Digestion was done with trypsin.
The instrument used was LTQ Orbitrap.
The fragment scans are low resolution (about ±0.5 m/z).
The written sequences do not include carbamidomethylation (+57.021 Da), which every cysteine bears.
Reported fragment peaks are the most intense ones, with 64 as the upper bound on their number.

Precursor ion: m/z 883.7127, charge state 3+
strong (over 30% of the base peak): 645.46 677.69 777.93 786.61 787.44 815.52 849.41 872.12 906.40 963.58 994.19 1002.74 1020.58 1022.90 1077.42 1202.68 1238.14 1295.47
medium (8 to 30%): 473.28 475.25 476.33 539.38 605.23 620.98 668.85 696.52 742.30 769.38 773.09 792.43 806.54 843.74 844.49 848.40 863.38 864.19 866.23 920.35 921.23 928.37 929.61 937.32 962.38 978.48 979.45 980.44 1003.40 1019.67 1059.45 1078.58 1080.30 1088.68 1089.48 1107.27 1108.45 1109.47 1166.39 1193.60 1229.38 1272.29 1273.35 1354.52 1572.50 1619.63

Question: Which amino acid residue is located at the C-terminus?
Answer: R = arginine.

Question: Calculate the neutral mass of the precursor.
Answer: 2648.116 Da, found by subtracting 1.00728 from the m/z and multiplying the difference by 3.

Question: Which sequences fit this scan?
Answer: RDFGEGDANGFEGGYGGGGGFGDGGLAR
P(correct): 99%

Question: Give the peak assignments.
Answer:
y5: 473.28
y13^2: 539.38
b5: 605.23
y14^2: 620.98
y7: 645.46
y16^2: 677.69
b14-H2O^2: 696.52
y17^2: 742.30
b15-H2O^2: 777.93
b15^2: 786.61
y8: 792.43
b16-H2O^2: 806.54
b16^2: 815.52
b17^2: 843.74
y19^2: 844.49
b8: 848.40
y9: 849.41
b18-H2O^2: 863.38
b18^2: 872.12
y10: 906.40
b20-H2O^2: 920.35
b20^2: 929.61
y21^2: 937.32
b9: 962.38
y11: 963.58
y22^2 or b21-H2O^2: 994.19
b21^2: 1002.74
y12: 1020.58
y23^2: 1022.90
y13-H2O: 1059.45
y13: 1077.42
y13 M+1: 1078.58
b24-H2O^2: 1108.45
b11: 1166.39
b26-H2O^2: 1193.60
b26^2: 1202.68
b27^2: 1238.14
b12: 1295.47
y16: 1354.52
b15: 1572.50

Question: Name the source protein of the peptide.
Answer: Nuclear RNA binding protein A (Os05g0589600, Q6I5E4), residues 94 to 121.

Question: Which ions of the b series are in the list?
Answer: b5, b8, b9, b11, b12, b15, b16, b17, b18, b20, b21, b26 and b27.

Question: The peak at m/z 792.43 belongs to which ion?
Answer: Peak at m/z 792.43, assigned y8: the last 8 residues (FGDGGLAR), charge 1+.